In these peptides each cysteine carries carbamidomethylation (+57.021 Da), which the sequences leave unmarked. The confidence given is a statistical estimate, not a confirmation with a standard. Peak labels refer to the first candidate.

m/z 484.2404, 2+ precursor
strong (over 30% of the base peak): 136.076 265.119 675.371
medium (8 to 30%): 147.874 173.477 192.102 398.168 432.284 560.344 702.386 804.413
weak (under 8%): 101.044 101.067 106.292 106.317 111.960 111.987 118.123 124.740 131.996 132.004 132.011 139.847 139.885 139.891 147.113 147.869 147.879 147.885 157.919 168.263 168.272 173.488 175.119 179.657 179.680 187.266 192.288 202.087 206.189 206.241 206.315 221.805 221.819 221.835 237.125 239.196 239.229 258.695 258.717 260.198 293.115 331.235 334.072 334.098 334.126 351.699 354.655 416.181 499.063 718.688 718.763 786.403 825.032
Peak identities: [(136.076, "imm(Y)"), (147.113, "y1+"), (260.198, "y2+"), (265.119, "a2+"), (293.115, "b2+"), (331.235, "y3+"), (432.284, "y4+"), (560.344, "y6+"), (675.371, "y7+"), (786.403, "y8-H2O+"), (804.413, "y8+")]
Suggested sequence: YEDGATALK
Certainty: confident
Modifications: none | Elemental formula: C42H66N10O16 | Calculated mass: 966.4658 Da | Precursor mass error: +0.4 ppm | Matched intensity: 50% | Bonds covered: 7 of 8 | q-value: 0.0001 | Source protein: Reductase, iron-sulfur binding subunit, putative (DVU_1287, Q72CJ6) | Protein's organism: Nitratidesulfovibrio vulgaris

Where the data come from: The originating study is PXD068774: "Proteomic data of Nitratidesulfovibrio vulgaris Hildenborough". The sample derives from Nitratidesulfovibrio vulgaris str. Hildenborough. The sample: strain: Hildenborough DSM 644; material: whole cell pellet; treatment: no sulfamethoxazole; dose: 0 µM; medium: hydrogen, acetate, sulfate; time: day 31, late stationary phase; extract: tryptic digest of crude extract. Peptides were produced with trypsin as the protease. Spectra were recorded on Orbitrap Fusion using HCD fragmentation.